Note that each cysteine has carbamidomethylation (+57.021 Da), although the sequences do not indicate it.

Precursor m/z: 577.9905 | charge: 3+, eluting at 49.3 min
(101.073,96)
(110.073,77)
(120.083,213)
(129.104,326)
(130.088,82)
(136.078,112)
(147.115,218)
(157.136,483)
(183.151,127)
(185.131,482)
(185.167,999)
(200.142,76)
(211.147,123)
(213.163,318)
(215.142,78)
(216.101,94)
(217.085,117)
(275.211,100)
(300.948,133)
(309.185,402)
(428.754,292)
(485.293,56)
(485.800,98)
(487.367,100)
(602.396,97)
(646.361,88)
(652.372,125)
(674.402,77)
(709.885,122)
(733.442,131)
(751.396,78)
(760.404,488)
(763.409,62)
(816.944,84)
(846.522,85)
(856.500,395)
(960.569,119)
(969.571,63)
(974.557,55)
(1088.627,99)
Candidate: VITDSQQNLMDVLKK
Confidence: very high
PTMs: none
Chemical formula: C74H130N20O25S
Precursor error: +15.0 ppm
Share of listed intensity explained: 52%
Bond coverage: 11 of 14
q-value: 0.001
Species: Carnobacterium maltaromaticum
Observed mass: 1730.950 Da
Fragment ions: {"Imm-Q": 101.073, "y1-18": 129.104, "y1-17": 130.088, "y1": 147.115, "a2": 185.167, "b2": 213.163, "int. IT": 215.142, "int. SQ": 216.101, "int. TD": 217.085, "y2": 275.211, "y4": 487.367, "y5": 602.396, "y12^2+": 709.885, "y6": 733.442, "y13-18^2+": 751.396, "y13^2+": 760.404, "y14^2+": 816.944, "y7": 846.522, "y8": 960.569, "y9": 1088.627}

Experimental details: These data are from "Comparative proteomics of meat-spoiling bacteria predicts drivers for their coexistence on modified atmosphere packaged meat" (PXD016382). The sample: material: bacterial cells; medium: meat simulation medium; time: exponential growth phase. Protein digestion was performed with trypsin. Mass spectrometer Q Exactive HF-X, fragmentation HCD.